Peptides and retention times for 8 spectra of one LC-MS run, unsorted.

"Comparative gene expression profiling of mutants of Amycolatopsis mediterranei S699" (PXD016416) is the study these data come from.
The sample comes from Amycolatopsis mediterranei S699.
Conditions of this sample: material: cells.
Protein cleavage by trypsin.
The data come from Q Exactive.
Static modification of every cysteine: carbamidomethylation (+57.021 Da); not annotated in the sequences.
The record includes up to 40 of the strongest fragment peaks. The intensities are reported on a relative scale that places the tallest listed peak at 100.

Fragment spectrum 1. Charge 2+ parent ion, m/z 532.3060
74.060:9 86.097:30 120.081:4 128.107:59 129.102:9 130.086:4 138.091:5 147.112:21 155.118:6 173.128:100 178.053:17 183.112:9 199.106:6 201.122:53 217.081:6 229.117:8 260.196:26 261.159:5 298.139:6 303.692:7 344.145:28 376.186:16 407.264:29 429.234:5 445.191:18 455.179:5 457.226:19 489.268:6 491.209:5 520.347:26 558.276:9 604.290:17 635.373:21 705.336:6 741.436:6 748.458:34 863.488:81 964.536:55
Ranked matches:
1. VTDLDLFLK (secure)
Peak annotations:
173.128  a2
863.488  y7
964.536  y8
201.122  b2
748.458  y6
86.097  immonium L/I
407.264  y3
344.145  internal-DLD
260.196  y2
520.347  y4
147.112  y1
635.373  y5
457.226  internal-DLDL
445.191  internal-TDLD
376.186  internal-DLF
183.112  b2-H2O
74.060  immonium T
129.102  y1-H2O
229.117  internal-DL
298.139  b3-H2O
489.268  internal-LDLF
217.081  internal-TD
429.234  b4
261.159  internal-LF
120.081  immonium F
130.086  y1-NH3
Eluted at 57.1 min

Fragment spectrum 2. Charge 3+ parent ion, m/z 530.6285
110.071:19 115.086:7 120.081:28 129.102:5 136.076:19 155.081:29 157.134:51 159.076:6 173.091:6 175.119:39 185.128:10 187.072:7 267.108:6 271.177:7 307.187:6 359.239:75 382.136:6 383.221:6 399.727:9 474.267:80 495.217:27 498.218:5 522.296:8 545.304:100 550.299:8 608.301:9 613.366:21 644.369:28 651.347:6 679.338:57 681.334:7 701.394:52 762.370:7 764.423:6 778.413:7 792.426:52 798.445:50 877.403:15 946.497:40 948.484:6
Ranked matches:
1. ALLDHELPGVADAIR (secure)
Peak annotations:
545.304  y5
474.267  y4
359.239  y3
679.338  b6
792.426  b7
701.394  y7
157.134  a2
798.445  y8
946.497  b9
175.119  y1
155.081  internal-PG
644.369  y6
495.217  internal-LDHE
110.071  immonium H
185.128  b2
399.727  y8(2+)
550.299  b5
187.072  internal-AD
271.177  y2-NH3
382.136  internal-DHE
651.347  a6
159.076  internal-AD-CO
267.108  internal-HE
Eluted at 45.7 min

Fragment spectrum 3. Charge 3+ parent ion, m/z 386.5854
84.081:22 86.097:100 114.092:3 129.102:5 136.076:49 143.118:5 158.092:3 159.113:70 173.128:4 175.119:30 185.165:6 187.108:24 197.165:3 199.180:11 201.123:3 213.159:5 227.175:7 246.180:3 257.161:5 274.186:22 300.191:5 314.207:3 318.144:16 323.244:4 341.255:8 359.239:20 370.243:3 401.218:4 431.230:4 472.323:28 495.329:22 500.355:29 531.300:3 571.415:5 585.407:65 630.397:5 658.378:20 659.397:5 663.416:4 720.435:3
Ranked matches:
1. KVLPGYILVR (secure)
Peak annotations:
86.097  immonium L/I
136.076  immonium Y
175.119  y1
500.355  y4
495.329  b5
274.186  y2
84.081  immonium K-NH3
318.144  internal-PGY
199.180  internal-IL-CO
341.255  b3
227.175  internal-IL
185.165  internal-VL-CO
213.159  internal-VL
257.161  y2-NH3
431.230  internal-LPGY
663.416  y5
323.244  b3-H2O
370.243  y3-NH3
158.092  y1-NH3
720.435  y6
Likely interfering peptide: SVLLALR/2 at m/z 386.26, with b2 187.108, b3 300.191, y3 359.239, y4 472.323, y5 585.407
Eluted at 40.5 min

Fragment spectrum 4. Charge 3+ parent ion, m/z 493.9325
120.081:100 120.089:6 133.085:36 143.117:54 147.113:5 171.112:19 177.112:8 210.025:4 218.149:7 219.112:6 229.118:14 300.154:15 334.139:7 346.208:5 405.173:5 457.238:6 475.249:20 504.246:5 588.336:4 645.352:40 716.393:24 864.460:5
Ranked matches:
1. AVIDAFFAGLEQAK (secure)
Peak annotations:
120.081  immonium F
143.117  a2
645.352  y6
716.393  y7
475.249  y4
171.112  b2
300.154  internal-IDA
229.118  internal-ID
334.139  internal-DAF
218.149  y2
219.112  internal-AF
457.238  y4-H2O
346.208  y3
147.113  y1
588.336  y5
Eluted at 54.7 min

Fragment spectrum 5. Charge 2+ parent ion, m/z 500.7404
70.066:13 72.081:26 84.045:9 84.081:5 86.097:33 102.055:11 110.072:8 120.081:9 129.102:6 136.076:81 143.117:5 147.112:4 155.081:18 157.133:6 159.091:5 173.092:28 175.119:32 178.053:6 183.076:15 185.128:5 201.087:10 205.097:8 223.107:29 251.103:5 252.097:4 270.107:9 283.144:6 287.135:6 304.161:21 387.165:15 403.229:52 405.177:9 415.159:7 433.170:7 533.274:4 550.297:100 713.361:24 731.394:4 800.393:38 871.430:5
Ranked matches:
1. EASYFVER (secure)
Peak annotations:
550.297  y4
136.076  immonium Y
403.229  y3
800.393  y6
175.119  y1
223.107  internal-SY-CO
173.092  a2
72.081  immonium V
713.361  y5
304.161  y2
183.076  b2-H2O
102.055  a1
201.087  b2
84.045  immonium E-H2O
270.107  b3-H2O
120.081  immonium F
433.170  b4-H2O
287.135  y2-NH3
251.103  internal-SY
871.430  y7
533.274  y4-NH3
Eluted at 32.7 min

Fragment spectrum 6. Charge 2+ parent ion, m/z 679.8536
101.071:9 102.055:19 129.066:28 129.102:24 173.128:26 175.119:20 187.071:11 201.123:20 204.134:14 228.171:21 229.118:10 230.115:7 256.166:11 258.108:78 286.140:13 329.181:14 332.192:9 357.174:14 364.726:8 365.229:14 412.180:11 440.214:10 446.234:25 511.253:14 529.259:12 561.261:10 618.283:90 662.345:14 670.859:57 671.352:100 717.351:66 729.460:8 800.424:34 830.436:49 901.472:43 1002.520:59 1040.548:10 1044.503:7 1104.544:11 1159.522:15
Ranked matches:
1. AGEVTALVGDNGAGK (probable)
Peak annotations:
618.283  y7
258.108  b3
717.351  y8
1002.520  y11
830.436  y9
901.472  y10
129.066  b2
173.128  internal-VT-CO
446.234  y5
129.102  y1-H2O
201.123  internal-VT
102.055  immonium E
329.181  a4
357.174  b4
204.134  y2
511.253  b6-H2O
286.140  internal-GEV
529.259  b6
187.071  internal-GE
561.261  y6
440.214  b5-H2O
229.118  internal-EV
101.071  a2
332.192  y4
230.115  a3
Eluted at 33.8 min

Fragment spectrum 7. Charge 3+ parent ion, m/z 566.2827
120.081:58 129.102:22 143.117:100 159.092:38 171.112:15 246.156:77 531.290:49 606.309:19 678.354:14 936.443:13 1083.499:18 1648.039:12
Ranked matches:
1. AVWEKFEEFGLDAR (secure)
Peak annotations:
143.117  a2
246.156  y2
120.081  immonium F
531.290  y5
159.092  immonium W
606.309  y10(2+)
1083.499  y9
171.112  b2
678.354  y6
936.443  y8
Eluted at 49.8 min

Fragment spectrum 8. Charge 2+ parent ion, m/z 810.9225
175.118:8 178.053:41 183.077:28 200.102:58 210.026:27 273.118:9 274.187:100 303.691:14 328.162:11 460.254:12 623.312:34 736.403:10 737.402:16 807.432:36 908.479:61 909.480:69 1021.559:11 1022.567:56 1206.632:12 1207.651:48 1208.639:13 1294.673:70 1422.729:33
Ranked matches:
1. AQQSGQLTAIYADVR (secure)
Peak annotations:
274.187  y2
909.480  y8 isotope
908.479  y8
200.102  b2
807.432  y7
623.312  y5
183.077  b2-NH3
1206.632  y11
460.254  y4
1021.559  y9
328.162  b3
736.403  y6
273.118  internal-QSG
175.118  y1
Eluted at 41.3 min